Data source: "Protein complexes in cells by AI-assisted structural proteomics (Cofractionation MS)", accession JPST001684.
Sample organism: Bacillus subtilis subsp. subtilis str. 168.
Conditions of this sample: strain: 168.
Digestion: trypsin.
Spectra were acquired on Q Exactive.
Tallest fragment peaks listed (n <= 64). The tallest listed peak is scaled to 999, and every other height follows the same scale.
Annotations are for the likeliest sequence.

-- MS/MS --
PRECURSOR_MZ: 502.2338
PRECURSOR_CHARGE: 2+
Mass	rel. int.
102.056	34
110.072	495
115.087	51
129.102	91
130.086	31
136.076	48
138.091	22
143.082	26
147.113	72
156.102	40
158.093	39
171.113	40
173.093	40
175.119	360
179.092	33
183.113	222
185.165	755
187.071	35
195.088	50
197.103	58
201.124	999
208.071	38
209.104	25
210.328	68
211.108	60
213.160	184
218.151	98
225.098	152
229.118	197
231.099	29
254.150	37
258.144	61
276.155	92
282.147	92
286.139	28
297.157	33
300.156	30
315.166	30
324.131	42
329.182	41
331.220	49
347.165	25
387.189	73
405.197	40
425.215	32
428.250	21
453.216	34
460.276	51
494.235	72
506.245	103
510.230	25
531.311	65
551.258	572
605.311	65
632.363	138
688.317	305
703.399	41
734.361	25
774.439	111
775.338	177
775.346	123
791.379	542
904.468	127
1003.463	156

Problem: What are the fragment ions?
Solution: 110.07 = immonium H, 158.09 = y1-NH3, 175.12 = y1, 195.09 = HG internal, 197.10 = SH-CO internal, 201.12 = a2, 211.11 = b2-H2O, 225.10 = SH internal, 229.12 = b2, 347.17 = y3, 494.24 = y4, 510.23 = b5, 551.26 = y5, 688.32 = y6, 775.35 = y7, 1003.46 = parent

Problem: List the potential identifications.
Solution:
1) DLSHGFGDR, probability 0.99

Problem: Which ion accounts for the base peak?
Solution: That's a2 at m/z 201.124, in other words the first 2 residues (DL), charge 1+, minus CO.

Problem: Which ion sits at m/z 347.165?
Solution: For m/z 347.165, the assignment is y3: the last 3 residues (GDR), charge 1+.

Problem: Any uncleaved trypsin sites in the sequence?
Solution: The peptide contains none.

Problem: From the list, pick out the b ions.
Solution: b2 and b5.